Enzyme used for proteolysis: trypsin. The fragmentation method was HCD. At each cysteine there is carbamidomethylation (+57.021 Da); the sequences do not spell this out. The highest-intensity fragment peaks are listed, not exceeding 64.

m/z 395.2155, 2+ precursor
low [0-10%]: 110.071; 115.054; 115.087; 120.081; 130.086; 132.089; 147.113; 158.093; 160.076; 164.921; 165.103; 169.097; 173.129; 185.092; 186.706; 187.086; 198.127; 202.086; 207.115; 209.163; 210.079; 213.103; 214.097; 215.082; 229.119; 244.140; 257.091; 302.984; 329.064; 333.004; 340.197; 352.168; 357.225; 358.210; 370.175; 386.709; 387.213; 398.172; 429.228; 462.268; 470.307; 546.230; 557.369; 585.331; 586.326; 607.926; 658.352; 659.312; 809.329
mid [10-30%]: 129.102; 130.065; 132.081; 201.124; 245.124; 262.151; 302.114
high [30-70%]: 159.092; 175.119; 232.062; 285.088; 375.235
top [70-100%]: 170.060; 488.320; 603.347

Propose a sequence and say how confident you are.
WDILSR
Chance of being right: 0.99

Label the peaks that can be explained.
158.093 (y1-NH3), 159.092 (imm W), 173.129 (internal LS-CO), 175.119 (y1), 201.124 (internal LS), 229.119 (internal DI), 244.140 (y2-H2O), 245.124 (y2-NH3), 262.151 (y2), 302.114 (b2), 357.225 (y3-H2O), 358.210 (y3-NH3), 375.235 (y3), 470.307 (y4-H2O), 488.320 (y4), 585.331 (y5-H2O), 603.347 (y5)

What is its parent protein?
U5 small nuclear ribonucleoprotein 200 kDa helicase (SNRNP200, O75643), residues 1432 to 1437.

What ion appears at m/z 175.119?
m/z 175.119 is due to y1, that is, the last residue (R), charge 1+.

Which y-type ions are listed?
y1, y2, y3, y4 and y5.

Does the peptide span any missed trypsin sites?
It has none.